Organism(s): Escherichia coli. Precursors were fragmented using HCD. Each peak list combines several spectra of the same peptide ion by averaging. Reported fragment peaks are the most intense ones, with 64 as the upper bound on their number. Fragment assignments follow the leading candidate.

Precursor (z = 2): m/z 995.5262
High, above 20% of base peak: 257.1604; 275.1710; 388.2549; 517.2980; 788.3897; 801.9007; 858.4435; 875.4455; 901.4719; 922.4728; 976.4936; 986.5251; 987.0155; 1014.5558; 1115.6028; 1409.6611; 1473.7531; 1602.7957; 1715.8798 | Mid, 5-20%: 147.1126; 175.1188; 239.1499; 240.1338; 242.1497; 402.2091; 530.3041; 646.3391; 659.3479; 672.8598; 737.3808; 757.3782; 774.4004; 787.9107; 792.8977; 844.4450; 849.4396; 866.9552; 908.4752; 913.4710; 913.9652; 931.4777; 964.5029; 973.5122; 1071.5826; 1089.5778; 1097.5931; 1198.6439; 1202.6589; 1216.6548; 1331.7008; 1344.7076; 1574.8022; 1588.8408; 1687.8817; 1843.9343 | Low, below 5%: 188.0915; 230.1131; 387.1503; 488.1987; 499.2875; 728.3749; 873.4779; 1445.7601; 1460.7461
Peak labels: 147.1126 [y1] | 275.1710 [y2] | 388.2549 [y3] | 517.2980 [y4] | 646.3391 [y5] | 774.4004 [y6] | 875.4455 [y7] | 976.4936 [y8] | 1089.5778 [y9] | 1202.6589 [y10] | 1331.7008 [y11] | 1460.7461 [y12] | 1588.8408 [y13] | 402.2091 [b4] | 530.3041 [b5] | 659.3479 [b6] | 788.3897 [b7] | 901.4719 [b8] | 1014.5558 [b9] | 1115.6028 [b10] | 1216.6548 [b11] | 1344.7076 [b12] | 672.8598 [b12++] | 1473.7531 [b13] | 737.3808 [b13++] | 1602.7957 [b14] | 801.9007 [b14++] | 1715.8798 [b15] | 858.4435 [b15++] | 1843.9343 [b16] | 922.4728 [b16++] | 257.1604 [y2-H2O] | 499.2875 [y4-H2O] | 757.3782 [y6-NH3] | 1097.5931 [b10-H2O] | 1198.6439 [b11-H2O] | 728.3749 [b13-H2O++] | 792.8977 [b14-H2O++] | 849.4396 [b15-H2O++] | 913.4710 [b16-H2O++] | 913.9652 [b16-NH3++] | 873.4779 [a8] | 1445.7601 [a13] | 1574.8022 [a14] | 1687.8817 [a15] | 986.5251 [p-H2O++] | 987.0155 [p-NH3++] | 230.1131 [internal TQ] | 242.1497 [internal LQ] | 387.1503 [internal QEE] | 488.1987 [internal TQEE]
Best match: SGTRKEELLTTQEELQK (very strong)
Modified residues: none
Formula: C83H144N24O32
Monoisotopic mass: 1989.0378 Da
Explained intensity: 88%
Bond coverage: 13 of 16
Protein: Transcription termination factor Rho (rho, P0AG30)
Location: 363-379
Organism: Escherichia coli